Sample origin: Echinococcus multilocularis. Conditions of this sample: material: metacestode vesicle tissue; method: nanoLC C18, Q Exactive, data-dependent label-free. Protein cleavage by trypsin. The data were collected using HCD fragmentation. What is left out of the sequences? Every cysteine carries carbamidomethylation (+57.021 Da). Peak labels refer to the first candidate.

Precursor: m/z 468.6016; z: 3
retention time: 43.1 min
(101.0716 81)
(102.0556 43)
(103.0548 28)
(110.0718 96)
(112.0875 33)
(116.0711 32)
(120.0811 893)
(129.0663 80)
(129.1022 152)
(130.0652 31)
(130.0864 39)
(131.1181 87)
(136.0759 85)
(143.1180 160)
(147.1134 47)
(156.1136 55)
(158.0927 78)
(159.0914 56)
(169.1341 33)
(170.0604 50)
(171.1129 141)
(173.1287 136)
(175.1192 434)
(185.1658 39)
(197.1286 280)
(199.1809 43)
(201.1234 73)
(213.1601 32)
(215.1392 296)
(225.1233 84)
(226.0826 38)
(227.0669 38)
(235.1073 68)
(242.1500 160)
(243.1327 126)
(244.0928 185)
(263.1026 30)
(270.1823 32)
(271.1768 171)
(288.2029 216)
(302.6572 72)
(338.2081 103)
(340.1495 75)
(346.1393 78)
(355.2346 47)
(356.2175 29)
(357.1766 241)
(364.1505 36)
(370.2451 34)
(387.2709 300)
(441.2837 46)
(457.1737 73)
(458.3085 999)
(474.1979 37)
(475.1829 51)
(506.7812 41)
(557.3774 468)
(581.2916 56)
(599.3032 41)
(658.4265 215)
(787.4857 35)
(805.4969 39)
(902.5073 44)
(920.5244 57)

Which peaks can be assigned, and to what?
175.1192: y1 +R
288.2029: y2 +L
387.2709: y3 +V
458.3085: y4 +A
557.3774: y5 +V
658.4265: y6 +T
805.4969: y7 +F
920.5244: y8 +D
243.1327: b2 +EI
356.2175: b3 +L
599.3032: b5 +QD
158.0927: y1-NH3
271.1768: y2-NH3
370.2451: y3-NH3
441.2837: y4-NH3
787.4857: y7-H2O
902.5073: y8-H2O
225.1233: b2-H2O
338.2081: b3-H2O
581.2916: b5-H2O
102.0556: a1
215.1392: a2
143.1180: int VA-CO
171.1129: int VA
173.1287: int TV-CO
185.1658: int VL-CO
201.1234: int TV
213.1601: int VL
235.1073: int DF-CO
242.1500: int LQ
244.0928: int QD
263.1026: int DF
270.1823: int VAV
346.1393: int DFT-H2O
355.2346: int ILQ
357.1766: int LQD
364.1505: int DFT
101.0716: immonium Q
112.0875: immonium R-NH3
120.0811: immonium F

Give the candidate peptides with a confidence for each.
  EILQDFTVAVLR (confidence 0.99)